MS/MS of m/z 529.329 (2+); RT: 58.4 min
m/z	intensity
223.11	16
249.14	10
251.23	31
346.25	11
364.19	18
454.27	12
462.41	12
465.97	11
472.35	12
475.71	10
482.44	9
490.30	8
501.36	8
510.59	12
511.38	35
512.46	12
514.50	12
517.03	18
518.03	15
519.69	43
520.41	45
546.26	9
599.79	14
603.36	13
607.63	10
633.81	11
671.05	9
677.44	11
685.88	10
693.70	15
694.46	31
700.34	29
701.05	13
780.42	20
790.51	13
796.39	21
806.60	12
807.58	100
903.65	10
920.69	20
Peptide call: HLISPELIK[Label:13C(6)15N(2)], probability 99%
Modified residues: a heavy SILAC label on K9; Calculated mass: 1056.6423 Da; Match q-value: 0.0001; Protein match: Protein-arginine kinase (mcsB, P65205); Position in protein: 82-90; Taxon: Staphylococcus aureus; Order not shown by the fragments: S4-E6, I8-K9
Matched peaks: 807.58 -> y7 | 520.41 -> parent-H2O++ | 251.23 -> b2 | 694.46 -> y6 | 920.69 -> y8 | 790.51 -> b7 | 346.25 -> b3-H2O | 677.44 -> b6 | 903.65 -> b8 or y8-NH3

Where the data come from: Sample origin: Staphylococcus aureus subsp. aureus str. Newman. enzyme=trypsin. For these spectra the fragmentation method was CID. Expect fragment mass errors of up to 0.5 m/z.